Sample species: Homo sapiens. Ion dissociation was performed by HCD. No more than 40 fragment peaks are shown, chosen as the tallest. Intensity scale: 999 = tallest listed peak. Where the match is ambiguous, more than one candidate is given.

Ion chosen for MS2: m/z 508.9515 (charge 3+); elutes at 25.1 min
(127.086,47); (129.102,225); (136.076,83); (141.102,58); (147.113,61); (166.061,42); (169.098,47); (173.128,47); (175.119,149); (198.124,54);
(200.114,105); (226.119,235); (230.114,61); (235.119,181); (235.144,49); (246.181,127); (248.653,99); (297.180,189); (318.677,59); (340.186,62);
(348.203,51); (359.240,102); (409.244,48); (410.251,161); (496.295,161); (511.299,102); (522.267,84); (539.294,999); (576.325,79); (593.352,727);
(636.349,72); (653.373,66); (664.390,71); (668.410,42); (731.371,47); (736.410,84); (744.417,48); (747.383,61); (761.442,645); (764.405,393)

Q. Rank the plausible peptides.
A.
#1 (+43.01)-RPLEPQPAPHLAR (prob. 0.99)

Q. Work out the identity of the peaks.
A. [(175.119, "y1"), (359.240, "y3"), (496.295, "y4"), (248.653, "y4(2+)"), (593.352, "y5"), (297.180, "y5(2+)"), (664.390, "y6"), (761.442, "y7"), (200.114, "b1"), (410.251, "b3"), (539.294, "b4"), (636.349, "b5"), (318.677, "b5(2+)"), (764.405, "b6"), (576.325, "y5-NH3"), (744.417, "y7-NH3"), (522.267, "b4-NH3"), (747.383, "b6-NH3"), (511.299, "a4"), (736.410, "a6"), (141.102, "int. PA-CO"), (169.098, "int. PA"), (198.124, "int. PQ-CO"), (226.119, "int. PQ"), (235.119, "int. PH"), (340.186, "int. PLE"), (348.203, "int. PHL")]